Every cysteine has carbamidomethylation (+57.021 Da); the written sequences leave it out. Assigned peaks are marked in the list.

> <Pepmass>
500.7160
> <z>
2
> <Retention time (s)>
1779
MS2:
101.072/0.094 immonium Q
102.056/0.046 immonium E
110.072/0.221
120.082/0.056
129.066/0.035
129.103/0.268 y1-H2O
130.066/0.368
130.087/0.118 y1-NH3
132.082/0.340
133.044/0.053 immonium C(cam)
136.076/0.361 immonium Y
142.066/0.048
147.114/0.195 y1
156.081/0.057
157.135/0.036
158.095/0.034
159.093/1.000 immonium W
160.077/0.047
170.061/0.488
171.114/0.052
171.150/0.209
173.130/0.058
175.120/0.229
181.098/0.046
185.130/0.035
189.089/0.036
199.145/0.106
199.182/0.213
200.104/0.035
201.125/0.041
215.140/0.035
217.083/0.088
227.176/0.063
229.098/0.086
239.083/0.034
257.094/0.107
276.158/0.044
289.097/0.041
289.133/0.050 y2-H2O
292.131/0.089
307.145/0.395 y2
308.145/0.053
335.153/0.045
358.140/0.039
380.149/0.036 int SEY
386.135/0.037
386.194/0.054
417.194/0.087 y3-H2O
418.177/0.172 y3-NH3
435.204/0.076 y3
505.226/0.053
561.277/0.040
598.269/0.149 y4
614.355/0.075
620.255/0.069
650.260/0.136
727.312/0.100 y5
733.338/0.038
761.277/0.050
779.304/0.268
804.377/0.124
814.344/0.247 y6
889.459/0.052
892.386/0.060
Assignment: WSEYQCK (high)
Modified residues: only the fixed ones
Molecular formula: C44H61N11O14S
Precursor error: +5.4 ppm
Intensity explained: 43%
Bonds covered: 6 of 6
From protein: Ferrochelatase (HEM15, Q59U72)
Location: 97-103
Residues the ladder does not order: none

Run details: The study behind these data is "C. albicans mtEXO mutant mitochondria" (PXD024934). Taxonomy: Candida albicans. Conditions of this sample: material: isolated mitochondria; extract: FASP trypsin digest. Peptides were generated by digestion with trypsin. Run on LTQ Orbitrap Elite, fragmented with HCD.